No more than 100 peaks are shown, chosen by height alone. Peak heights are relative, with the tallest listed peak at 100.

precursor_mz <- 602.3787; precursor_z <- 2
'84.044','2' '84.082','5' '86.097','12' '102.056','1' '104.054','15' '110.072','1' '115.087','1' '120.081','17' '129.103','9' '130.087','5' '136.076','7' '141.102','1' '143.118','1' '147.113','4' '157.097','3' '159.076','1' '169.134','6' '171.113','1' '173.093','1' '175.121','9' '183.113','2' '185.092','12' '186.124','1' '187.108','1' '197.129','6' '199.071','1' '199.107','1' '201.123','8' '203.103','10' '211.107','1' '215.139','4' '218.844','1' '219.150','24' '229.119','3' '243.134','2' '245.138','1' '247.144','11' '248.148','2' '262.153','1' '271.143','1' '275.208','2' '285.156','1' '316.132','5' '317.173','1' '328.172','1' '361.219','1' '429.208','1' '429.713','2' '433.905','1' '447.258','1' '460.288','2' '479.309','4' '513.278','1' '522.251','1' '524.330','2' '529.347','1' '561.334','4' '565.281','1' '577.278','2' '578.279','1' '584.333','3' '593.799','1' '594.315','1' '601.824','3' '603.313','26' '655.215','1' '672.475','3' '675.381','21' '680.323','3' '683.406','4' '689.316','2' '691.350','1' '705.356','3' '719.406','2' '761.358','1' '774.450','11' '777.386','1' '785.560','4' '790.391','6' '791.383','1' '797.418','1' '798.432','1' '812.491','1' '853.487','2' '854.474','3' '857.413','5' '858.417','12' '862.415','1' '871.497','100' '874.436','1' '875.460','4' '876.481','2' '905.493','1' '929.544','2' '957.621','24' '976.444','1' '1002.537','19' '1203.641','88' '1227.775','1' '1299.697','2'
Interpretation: FVGDLGKIVKK
ID confidence: 0.95
Error: +3.4 ppm; Matched intensity: 21%; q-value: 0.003; Protein's organism: Homo sapiens; Precursor neutral mass: 1202.743 Da; Stretches of unproven order: F1-V2, G3-D4, G6-V9
Peaks accounted for: imm(K-NH3) 84.082, imm(L/I) 86.097, imm(F) 120.081, y1-H2O 129.103, y1-NH3 130.087, y1 147.113, a2 219.150, b2 247.144, b2 iso1 248.148, y2 275.208, y9^2 479.309, y6 672.475, y7 785.560, b9 929.544, y9 957.621
Probable second peptide in the scan: TTMPVNTVVSR (2+), giving b2 203.103, y2 262.153, y3 361.219, y4 460.288, y5 561.334, y6 675.381, y7 774.450, y8 871.497, y9 1002.537

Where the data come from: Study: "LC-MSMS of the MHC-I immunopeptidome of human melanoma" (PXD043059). Species: Homo sapiens. Sample details: extract: MHC class I immunoprecipitated peptides. No protease digestion was performed before the peptides were measured. The peptides were measured on orbitrap.